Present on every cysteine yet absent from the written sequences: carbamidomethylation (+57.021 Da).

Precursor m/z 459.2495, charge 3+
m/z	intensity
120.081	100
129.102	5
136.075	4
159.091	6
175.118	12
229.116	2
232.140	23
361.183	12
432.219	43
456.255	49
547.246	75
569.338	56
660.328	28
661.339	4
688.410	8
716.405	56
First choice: ARIDIFLDAEGR (confidence 99%)
Chemical formula: C60H98N18O19
Intensity explained: 96%
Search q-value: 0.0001
Protein match: Acetyl-coenzyme A carboxylase carboxyl transferase subunit beta (accD, Q88LD9)
Protein positions: 63-74
Species: Pseudomonas putida
Precursor neutral mass: 1374.727 Da
Residues the ladder does not order: A1-D4
Peak identities: 175.118 (y1 +R) | 232.140 (y2 +G) | 361.183 (y3 +E) | 432.219 (y4 +A) | 547.246 (y5 +D) | 660.328 (y6 +L) | 456.255 (b4) | 569.338 (b5 +I) | 716.405 (b6 +F) | 688.410 (a6) | 229.116 (internal-ID) | 120.081 (immonium F)

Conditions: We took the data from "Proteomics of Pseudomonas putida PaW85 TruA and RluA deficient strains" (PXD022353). Material from Pseudomonas putida KT2440 was analysed. The sample: strain: PaW85 (KT2440 isogenic); material: whole cells; genotype: truA deletion; medium: M9 glucose + casamino acids; time: mid-log phase. Proteolysis: trypsin. Spectra from LTQ Orbitrap XL.